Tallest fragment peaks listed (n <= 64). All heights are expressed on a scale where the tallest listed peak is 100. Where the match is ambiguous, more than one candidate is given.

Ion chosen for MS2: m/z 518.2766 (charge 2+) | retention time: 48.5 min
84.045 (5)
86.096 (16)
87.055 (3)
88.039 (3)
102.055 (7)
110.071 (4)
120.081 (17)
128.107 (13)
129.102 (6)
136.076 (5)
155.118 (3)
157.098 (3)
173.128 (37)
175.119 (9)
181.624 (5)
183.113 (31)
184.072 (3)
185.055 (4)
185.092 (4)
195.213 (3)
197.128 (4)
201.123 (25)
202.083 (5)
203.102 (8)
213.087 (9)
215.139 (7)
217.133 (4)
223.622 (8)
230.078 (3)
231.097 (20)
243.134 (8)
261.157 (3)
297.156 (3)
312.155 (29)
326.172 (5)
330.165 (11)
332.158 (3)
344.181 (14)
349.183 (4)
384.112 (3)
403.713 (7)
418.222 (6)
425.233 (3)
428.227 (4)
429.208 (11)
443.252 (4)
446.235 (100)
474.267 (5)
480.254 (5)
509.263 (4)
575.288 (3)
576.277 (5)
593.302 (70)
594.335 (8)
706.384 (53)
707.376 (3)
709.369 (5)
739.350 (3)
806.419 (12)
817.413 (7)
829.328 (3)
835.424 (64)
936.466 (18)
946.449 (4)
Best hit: VTELFPSSR
Reliability: very high, 99%
Competing matches: -
Modified residues: none | Chemical formula: C46H74N12O15 | Theoretical neutral mass: 1034.5397 Da | Matched intensity: 84% | Cleavages seen: 7 of 8 | Neutral mass: 1034.539 Da | Residues the ladder does not order: none
Labelled peaks:
446.235: y4
593.302: y5
835.424: y7
706.384: y6
173.128: a2
183.113: b2-H2O
312.155: b3-H2O
201.123: b2
231.097: internal TE
936.466: y8
120.081: immonium F
86.096: immonium L/I
344.181: internal TEL
429.208: y4-NH3
330.165: b3
213.087: internal TE-H2O
175.119: y1
223.622: y4++
203.102: internal TE-CO
243.134: internal EL
817.413: y7-H2O
215.139: internal EL-CO
102.055: immonium E
418.222: y7++
576.277: y5-NH3
84.045: immonium E-H2O
326.172: internal TEL-H2O
349.183: y3
185.092: internal PS
443.252: b4
428.227: y4-H2O
509.263: p-H2O++
297.156: y5++
575.288: y5-H2O
332.158: y3-NH3
261.157: internal LF
425.233: b4-H2O
157.098: internal PS-CO

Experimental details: Sample source (organism): Arabidopsis thaliana. Sample conditions: genotype: DCS2 overexpression (YFP tag); treatment: immunoprecipitation bait DCS2 (YFP tag). Cleaved with trypsin. MS2 spectra: HCD, acquired on Orbitrap Fusion.